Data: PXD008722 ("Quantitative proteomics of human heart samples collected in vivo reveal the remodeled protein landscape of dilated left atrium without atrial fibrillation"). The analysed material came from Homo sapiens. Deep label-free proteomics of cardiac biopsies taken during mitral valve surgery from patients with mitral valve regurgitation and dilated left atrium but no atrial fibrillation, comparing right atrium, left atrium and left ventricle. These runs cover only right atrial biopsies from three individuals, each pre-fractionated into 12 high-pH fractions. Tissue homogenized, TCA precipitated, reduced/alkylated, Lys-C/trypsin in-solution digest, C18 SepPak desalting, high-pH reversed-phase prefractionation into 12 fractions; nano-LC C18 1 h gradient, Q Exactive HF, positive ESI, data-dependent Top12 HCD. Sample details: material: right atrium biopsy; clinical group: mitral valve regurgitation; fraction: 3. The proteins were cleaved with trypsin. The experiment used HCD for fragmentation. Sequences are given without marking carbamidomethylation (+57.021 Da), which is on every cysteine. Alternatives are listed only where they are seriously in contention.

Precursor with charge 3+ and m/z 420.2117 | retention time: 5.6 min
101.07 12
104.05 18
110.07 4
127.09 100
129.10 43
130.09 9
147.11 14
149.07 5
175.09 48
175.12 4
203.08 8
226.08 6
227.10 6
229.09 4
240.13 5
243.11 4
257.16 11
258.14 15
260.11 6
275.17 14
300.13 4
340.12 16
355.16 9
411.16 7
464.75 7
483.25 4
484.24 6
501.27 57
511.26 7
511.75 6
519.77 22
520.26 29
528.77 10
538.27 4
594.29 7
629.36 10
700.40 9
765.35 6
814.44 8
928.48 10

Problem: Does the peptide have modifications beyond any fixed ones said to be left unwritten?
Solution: No.

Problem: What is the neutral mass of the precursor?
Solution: Take the m/z, subtract 1.00728, multiply what remains by 3, and you get 1257.613 Da.

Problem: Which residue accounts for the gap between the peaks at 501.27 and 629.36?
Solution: The distance between the peaks is 128.09, which fits the residue mass of lysine (K), 128.09.

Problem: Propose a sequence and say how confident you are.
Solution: AMQNNAKPEQK
P(correct): 0.99

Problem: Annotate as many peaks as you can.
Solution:
m/z 501.27: y4
m/z 175.09: a2
m/z 129.10: y1-18
m/z 520.26: y9-17(2+)
m/z 519.77: y9-18(2+)
m/z 104.05: M immonium
m/z 258.14: y2-17
m/z 147.11: y1
m/z 275.17: y2
m/z 101.07: Q immonium
m/z 257.16: y2-18
m/z 629.36: y5
m/z 528.77: y9(2+)
m/z 928.48: y8
m/z 130.09: y1-17
m/z 355.16: internal PEQ
m/z 700.40: y6
m/z 203.08: b2
m/z 814.44: y7
m/z 464.75: y8(2+)
m/z 594.29: y10(2+)
m/z 260.11: internal MQ
m/z 227.10: internal PE
m/z 484.24: y4-17
m/z 483.25: y4-18
m/z 243.11: internal QN
m/z 229.09: internal NN
m/z 300.13: internal NNA

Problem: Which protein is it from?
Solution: Proteasomal ubiquitin receptor ADRM1 (ADRM1, Q16186), residues 380 to 390.